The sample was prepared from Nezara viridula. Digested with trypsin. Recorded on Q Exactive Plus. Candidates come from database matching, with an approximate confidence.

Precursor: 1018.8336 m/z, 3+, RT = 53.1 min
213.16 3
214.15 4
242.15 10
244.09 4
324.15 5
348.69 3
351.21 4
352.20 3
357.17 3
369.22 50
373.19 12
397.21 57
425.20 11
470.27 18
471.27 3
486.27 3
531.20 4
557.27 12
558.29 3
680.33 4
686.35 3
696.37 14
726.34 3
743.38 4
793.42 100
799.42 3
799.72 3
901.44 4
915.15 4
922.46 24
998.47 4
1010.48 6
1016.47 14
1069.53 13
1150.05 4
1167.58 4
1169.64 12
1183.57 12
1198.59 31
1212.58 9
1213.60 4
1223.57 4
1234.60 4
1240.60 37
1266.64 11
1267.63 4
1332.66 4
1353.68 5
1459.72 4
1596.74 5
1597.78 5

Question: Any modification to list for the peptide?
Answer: The answer is no.

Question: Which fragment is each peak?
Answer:
mz,ion
369.22,y3 +PPR
470.27,y4 +T
696.37,y6 +PE
348.69,y6^2
793.42,y7 +P
397.21,y7^2
922.46,y8 +E
1069.53,y9 +F
1183.57,y10 +N
1240.60,y11 +G
1353.68,y12 +L
242.15,b2 +QI
373.19,b3 +M
486.27,b4 +I
743.38,b6 +QE
901.44,b8 +SA
1016.47,b9 +D
1212.58,b11 +PV
351.21,y3-H2O
352.20,y3-NH3
1223.57,y11-NH3
1332.66,y24-H2O^2
726.34,b6-NH3
998.47,b9-H2O
214.15,a2
244.09,int(NE)
324.15,int(EPP)
357.17,int(NEL)
425.20,int(PPET)
686.35,int(PVFVNE)

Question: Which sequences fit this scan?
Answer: QIMIQESADPVFVNELGNFEPPETPPR [0.99]

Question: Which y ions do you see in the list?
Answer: y3, y4, y6, y7, y8, y9, y10, y11 and y12.